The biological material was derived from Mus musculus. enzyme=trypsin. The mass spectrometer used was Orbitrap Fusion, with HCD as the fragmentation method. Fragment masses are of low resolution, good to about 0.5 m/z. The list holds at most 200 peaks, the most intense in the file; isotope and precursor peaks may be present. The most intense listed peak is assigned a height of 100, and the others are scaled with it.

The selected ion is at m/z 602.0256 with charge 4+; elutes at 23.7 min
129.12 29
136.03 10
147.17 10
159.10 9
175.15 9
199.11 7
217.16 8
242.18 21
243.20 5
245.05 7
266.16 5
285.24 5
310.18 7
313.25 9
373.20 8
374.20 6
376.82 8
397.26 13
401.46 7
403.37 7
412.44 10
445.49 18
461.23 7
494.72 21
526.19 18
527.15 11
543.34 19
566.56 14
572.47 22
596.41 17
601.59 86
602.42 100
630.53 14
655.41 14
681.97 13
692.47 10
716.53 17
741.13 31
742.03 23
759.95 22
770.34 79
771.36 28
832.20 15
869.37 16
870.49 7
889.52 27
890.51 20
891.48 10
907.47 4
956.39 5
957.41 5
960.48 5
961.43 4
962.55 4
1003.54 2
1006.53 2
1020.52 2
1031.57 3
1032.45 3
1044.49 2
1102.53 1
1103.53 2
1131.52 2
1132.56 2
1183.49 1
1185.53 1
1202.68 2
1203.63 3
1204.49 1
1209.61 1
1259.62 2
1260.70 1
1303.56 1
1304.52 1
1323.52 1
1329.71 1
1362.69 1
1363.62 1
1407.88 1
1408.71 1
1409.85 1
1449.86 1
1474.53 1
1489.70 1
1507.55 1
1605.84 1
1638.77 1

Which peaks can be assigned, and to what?
y1 +K = 147.17, y2 +Y = 310.18, y3 +S = 397.26, y3^2 = 199.11, y4 +E = 526.19, y5 +E = 655.41, y6 +D = 770.34, y7 +V = 869.37, y8 +S = 956.39, y11 +GCS = 1203.63, b2 +KL = 242.18, b3 +M = 373.20, b5 +GI = 543.34, b10 = 1131.52, b10^2 = 566.56, b11 +A = 1202.68, b12 +G = 1259.62, b12^2 = 630.53, b13 +C = 1362.69, b13^2 = 681.97, y1-H2O = 129.12, b14-H2O^2 = 716.53, immonium Y = 136.03, y6 isotope = 771.36, b10 isotope = 1132.56, y11 isotope = 1204.49, b12 isotope = 1260.70, b13 isotope = 1363.62

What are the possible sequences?
KLMGIKSEDEAGCSSVDEESYK [99%]

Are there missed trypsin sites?
No cut occurred after K1 and K6, so the count is 2.

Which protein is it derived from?
Arginine/serine-rich coiled-coil protein 2 (Rsrc2, A2RTL5), residues 312 to 333.